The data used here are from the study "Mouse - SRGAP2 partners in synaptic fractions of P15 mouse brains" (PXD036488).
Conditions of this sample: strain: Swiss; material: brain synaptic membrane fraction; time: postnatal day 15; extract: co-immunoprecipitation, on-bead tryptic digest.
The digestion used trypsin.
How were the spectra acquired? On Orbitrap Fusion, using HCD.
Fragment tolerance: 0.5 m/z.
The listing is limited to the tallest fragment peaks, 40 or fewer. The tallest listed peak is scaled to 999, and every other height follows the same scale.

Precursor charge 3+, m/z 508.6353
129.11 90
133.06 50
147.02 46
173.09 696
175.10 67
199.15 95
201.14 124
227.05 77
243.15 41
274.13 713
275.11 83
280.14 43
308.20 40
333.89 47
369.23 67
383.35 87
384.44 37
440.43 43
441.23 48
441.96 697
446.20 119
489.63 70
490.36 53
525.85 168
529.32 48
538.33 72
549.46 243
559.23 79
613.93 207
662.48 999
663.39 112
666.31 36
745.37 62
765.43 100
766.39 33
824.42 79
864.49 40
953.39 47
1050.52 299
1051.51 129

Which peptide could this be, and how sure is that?
SIPELRLGVLGDVR (prob. 99%)

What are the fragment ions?
173.09: a(2), 175.10: y(1), 201.14: b(2), 274.13: y(2), 441.96: y(12)^3, 446.20: y(4), 549.46: y(10)^2, 613.93: y(11)^2, 662.48: y(12)^2, 666.31: b(13)-H2O^2

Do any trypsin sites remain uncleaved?
Missed cleavages: 1; C-terminal to R6.